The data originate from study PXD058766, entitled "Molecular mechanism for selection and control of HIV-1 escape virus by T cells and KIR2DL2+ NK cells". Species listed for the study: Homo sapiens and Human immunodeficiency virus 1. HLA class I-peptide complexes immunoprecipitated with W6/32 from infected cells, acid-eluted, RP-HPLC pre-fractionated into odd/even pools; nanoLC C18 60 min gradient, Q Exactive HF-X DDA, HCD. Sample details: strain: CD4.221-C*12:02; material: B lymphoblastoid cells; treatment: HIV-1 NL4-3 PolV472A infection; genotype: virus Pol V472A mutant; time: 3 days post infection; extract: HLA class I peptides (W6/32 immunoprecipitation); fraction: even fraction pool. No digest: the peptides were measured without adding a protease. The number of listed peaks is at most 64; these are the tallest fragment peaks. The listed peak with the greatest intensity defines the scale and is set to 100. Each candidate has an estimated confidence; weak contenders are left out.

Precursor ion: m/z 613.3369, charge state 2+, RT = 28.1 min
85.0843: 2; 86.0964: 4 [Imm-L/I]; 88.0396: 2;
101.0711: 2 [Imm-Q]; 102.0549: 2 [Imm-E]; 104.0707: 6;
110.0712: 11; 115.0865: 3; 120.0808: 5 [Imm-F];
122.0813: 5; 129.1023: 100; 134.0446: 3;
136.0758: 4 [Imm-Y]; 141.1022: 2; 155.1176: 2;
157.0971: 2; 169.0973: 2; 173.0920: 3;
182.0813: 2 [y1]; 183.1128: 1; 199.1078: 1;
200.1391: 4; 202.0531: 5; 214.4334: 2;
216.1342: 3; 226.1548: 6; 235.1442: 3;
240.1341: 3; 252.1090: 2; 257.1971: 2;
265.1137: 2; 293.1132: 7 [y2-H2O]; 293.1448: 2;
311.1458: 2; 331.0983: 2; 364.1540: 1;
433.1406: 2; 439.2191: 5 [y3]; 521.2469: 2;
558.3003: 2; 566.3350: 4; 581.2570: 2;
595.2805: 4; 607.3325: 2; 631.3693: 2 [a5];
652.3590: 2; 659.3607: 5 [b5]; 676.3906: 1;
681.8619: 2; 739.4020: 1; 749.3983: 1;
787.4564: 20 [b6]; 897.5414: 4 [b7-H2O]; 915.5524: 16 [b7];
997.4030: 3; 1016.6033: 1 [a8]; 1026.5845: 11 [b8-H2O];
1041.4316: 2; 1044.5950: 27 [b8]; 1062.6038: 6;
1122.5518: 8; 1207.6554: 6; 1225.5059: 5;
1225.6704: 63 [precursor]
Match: FQRNIKKEY (95%)
Modified residues: none
Calculated monoisotopic mass: 1224.6615 Da
Precursor mass error: -1.8 ppm
Backbone bonds with an ion: 4 of 8
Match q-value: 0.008
Protein's organism: Homo sapiens